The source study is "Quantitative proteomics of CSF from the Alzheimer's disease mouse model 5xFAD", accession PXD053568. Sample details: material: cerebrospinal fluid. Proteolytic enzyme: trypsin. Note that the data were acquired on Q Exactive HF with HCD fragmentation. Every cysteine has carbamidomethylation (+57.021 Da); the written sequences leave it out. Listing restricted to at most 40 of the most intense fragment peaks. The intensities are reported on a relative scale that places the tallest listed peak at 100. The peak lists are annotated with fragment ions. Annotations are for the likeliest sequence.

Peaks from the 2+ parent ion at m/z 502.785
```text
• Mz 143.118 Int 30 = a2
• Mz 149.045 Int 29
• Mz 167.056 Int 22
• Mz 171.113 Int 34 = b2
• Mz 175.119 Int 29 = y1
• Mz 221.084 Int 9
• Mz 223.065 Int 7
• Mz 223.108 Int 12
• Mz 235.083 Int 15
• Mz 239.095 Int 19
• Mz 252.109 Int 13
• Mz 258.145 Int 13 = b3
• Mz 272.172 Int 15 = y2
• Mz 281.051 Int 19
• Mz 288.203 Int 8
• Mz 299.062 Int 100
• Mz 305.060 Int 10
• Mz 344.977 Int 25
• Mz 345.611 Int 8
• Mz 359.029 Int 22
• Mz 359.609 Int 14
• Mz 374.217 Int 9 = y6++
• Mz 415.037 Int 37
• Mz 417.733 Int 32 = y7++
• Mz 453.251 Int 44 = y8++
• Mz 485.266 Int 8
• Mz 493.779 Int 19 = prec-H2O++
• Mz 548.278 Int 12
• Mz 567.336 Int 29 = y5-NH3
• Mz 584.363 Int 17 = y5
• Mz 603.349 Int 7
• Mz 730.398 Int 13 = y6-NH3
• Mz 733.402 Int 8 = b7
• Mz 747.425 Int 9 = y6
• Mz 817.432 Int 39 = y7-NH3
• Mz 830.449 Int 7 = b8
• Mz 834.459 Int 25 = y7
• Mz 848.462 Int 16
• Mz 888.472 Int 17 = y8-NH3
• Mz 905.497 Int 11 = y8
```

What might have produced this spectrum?
VASYGVRPR [high, 99%]

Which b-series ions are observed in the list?
b2, b3, b7 and b8.

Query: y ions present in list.
y1, y2, y5, y6, y7 and y8.